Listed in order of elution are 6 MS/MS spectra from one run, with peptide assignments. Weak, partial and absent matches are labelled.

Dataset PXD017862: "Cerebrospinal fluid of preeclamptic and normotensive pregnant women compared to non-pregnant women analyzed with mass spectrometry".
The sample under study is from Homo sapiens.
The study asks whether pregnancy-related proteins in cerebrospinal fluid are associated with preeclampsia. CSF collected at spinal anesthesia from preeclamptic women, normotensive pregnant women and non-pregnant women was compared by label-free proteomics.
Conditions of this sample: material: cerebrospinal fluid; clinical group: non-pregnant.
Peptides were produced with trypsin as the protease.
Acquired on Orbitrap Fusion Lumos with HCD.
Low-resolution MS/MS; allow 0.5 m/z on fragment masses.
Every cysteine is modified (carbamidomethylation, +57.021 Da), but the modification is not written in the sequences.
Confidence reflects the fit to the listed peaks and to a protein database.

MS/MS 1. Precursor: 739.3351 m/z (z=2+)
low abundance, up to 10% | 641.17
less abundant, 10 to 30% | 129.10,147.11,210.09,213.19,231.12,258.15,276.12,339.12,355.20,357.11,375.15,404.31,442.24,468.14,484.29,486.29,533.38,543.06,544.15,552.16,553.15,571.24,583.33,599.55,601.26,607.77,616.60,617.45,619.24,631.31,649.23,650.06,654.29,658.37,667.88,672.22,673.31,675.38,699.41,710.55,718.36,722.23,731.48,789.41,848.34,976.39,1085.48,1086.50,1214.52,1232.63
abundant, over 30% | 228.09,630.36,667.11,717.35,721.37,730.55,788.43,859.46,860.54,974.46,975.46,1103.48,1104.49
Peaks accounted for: y(1) +K 147.11, y(2) +E 276.12, y(3) +K 404.31, y(4) +E 533.38, y(5) +P 630.36, y(6) +S 717.35, y(7) +A 788.43, y(8) +A 859.46, y(9) +D 974.46, y(10) +Q[Deamidated] 1103.48, y(11) +E 1232.63, b(4) 375.15, b(6) +Q[Deamidated]D 619.24, b(9) +AAS 848.34, y(1)-H2O 129.10, y(2)-H2O 258.15, y(6)-H2O 699.41, y(10)-H2O 1085.48, y(11)-H2O 1214.52, b(3)-H2O 228.09, b(4)-H2O 357.11, b(6)-H2O 601.26, b(7)-H2O 672.22, parent-H2O(2+) 730.55, y(5)+i 631.31, y(6)+i 718.36, y(7)+i 789.41, y(8)+i 860.54, y(9)+i 975.46, y(10)+i 1104.49
Top hit: GSTEQ[Deamidated]DAASPEKEK
Probability: 0.95
Share of listed intensity explained: 64%

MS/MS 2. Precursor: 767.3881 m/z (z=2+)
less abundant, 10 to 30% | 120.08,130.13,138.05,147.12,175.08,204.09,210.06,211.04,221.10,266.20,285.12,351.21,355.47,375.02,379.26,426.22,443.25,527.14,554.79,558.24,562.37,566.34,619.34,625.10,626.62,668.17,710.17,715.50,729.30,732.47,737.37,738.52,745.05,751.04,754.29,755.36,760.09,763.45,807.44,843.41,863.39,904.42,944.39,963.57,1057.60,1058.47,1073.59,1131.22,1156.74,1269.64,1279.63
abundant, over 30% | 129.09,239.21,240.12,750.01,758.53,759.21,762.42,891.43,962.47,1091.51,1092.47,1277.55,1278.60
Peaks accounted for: y(1) +R 175.08, y(4) +YVQ[Deamidated] 566.34, y(6) +PV 762.42, y(7) +E 891.43, y(8) +A 962.47, y(9) +E 1091.51, y(10) +W 1277.55, b(3) +QKW 443.25, b(2)-H2O 239.21, b(3)-NH3 426.22, b(6)-H2O 754.29, parent-H2O(2+) 758.53, parent-NH3(2+) 759.21, y(6)+i 763.45, y(8)+i 963.57, y(9)+i 1092.47, y(10)+i 1278.60
Top hit: QKWEAEPVYVQ[Deamidated]R
Probability: 0.90
Share of listed intensity explained: 52%

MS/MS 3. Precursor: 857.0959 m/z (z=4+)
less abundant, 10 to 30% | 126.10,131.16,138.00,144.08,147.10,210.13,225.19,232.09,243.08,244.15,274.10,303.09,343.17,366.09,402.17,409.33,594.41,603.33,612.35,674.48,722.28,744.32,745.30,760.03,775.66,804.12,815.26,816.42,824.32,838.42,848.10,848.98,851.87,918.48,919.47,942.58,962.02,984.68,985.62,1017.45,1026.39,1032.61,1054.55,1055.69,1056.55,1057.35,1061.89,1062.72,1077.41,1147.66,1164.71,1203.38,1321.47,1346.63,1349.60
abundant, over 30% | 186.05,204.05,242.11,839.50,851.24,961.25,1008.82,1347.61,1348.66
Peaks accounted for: y(6) 745.30, y(9) +CTA 1077.41, y(11) +DE 1321.47, y(14)(2+) +QDI 839.50, y(17)(2+) +NVC 1026.39, y(24)(3+) 961.25, y(26)(3+) +AA 1008.82, y(27)(3+) +C 1061.89, b(2) +IQ 242.11, b(3) +C 402.17, b(2)-NH3 225.19
Top hit: IQCAAGYEQSEHNVCQDIDECTAGTHN[Deamidated]CR selected as M+1
Probability: 0.40
Competing matches: IQCAAGYEQSEHN[Deamidated]VCQDIDECTAGTHN[Deamidated]CR [0.25]; IQCAAGYEQSEHNVCQ[Deamidated]DIDECTAGTHN[Deamidated]CR [0.10]; IQCAAGYEQ[Deamidated]SEHNVCQDIDECTAGTHN[Deamidated]CR [0.05]

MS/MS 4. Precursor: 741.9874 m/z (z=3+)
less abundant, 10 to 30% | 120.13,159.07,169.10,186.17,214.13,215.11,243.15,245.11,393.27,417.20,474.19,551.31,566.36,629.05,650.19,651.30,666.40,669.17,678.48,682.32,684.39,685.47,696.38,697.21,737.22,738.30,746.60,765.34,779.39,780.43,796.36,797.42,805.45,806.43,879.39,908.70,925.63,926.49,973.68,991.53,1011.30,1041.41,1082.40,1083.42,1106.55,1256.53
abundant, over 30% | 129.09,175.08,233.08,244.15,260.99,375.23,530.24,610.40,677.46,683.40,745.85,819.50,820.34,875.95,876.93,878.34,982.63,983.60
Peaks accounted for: y(1) +R 175.08, y(4) +TCD 551.31, y(5) +V 650.19, y(6) +D 765.34, y(9) +GME 1082.40, y(10)(2+) +H 610.40, y(12)(2+) +GD 696.38, y(13)(2+) +V 745.85, y(14)(2+) +F 819.50, y(15)(2+) +I 875.95, y(16)(2+) +V 925.63, y(17)(2+) +N[Deamidated] 982.63, b(3) +CVN[Deamidated] 375.23, b(4) +V 474.19, a(7) 805.45, imm(F) 120.13, y(9)+i 1083.42
Top hit: CVN[Deamidated]VIFVGDHGMEDVTCDR
Probability: 0.70

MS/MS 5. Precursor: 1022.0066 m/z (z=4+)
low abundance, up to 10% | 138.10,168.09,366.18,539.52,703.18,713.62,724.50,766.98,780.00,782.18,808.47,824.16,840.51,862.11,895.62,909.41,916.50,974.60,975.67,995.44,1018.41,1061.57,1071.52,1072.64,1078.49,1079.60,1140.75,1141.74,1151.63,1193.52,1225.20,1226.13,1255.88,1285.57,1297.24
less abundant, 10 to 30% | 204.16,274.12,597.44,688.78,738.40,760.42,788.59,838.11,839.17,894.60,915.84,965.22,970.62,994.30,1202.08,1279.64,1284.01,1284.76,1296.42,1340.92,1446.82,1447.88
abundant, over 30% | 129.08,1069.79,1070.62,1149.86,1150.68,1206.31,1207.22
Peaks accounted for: y(14)(2+) 862.11, y(16)(2+) +GC 970.62, y(18)(2+) +PT 1069.79, y(18)(3+) 713.62, y(19)(2+) +C 1149.86, y(19)(3+) 766.98, y(20)(2+) +L 1206.31, y(21)(2+) +V 1255.88, y(22)(2+) +G 1284.01, y(23)(2+) +L 1340.92, y(25)(2+) +PD 1446.82, b(11) 1078.49, b(12) +D 1193.52, b(14)(2+) +PD 703.18, b(17)(2+) +LGV 838.11, b(18)(2+) +L 894.60, b(19)(2+) +C 974.60, y(7)-NH3 909.41, y(19)-H2O(2+) 1140.75, b(11)-NH3 1061.57, b(7) or b(12)(2+) 597.44, b(16)(2+) or b(23)(3+) 788.59, y(25)(3+) or b(19)-H2O(2+) 965.22, b(11)+i 1079.60
Top hit: KAPDAGGCLHADPDLGVLCPTGCQ[Deamidated]LQEALLQQERPIR
Probability: 0.25
Competing matches: KAPDAGGCLHADPDLGVLCPTGCQLQ[Deamidated]EALLQQERPIR [0.25]; KAPDAGGCLHADPDLGVLCPTGCQLQEALLQQ[Deamidated]ERPIR [0.20]; KAPDAGGCLHADPDLGVLCPTGCQLQEALLQ[Deamidated]QERPIR [0.20]

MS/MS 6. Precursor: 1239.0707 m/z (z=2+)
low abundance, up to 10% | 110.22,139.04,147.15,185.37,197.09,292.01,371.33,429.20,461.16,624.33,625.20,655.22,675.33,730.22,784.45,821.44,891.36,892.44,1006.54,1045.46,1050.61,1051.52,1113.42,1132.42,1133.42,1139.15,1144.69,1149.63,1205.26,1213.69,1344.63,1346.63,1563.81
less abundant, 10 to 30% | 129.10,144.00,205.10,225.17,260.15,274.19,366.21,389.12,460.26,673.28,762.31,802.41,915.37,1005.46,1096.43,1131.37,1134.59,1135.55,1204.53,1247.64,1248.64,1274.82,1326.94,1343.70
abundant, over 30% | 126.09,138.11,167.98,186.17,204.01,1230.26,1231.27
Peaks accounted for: y(1) +K 147.15, y(2) +L 260.15, y(3) +E 389.12, y(4) +A 460.26, y(6) +SQ 675.33, y(7) +S 762.31, y(8) +Q[Deamidated] 891.36, y(9) +N 1005.46, y(10) +E 1134.59, y(11) +L 1247.64, y(11)(2+) 624.33, y(12) +V 1346.63, b(2) +HS 225.17, b(4) +GF 429.20, b(6) +ED 673.28, b(7) +E 802.41, b(8) +L 915.37, b(10) +SE 1131.37, b(12) +VL 1343.70, y(1)-H2O 129.10, y(3)-H2O 371.33, b(6)-H2O 655.22, b(7)-H2O 784.45, b(10)-H2O 1113.42, a(2) 197.09, parent-H2O(2+) 1230.26, y(9)+i 1006.54, b(10)+i 1132.42, b(12)+i 1344.63
Top hit: HSGFEDELSEVLENQ[Deamidated]SSQAELK
Probability: 0.90
Competing matches: HSGFEDELSEVLEN[Deamidated]QSSQAELK [0.05]
Share of listed intensity explained: 35%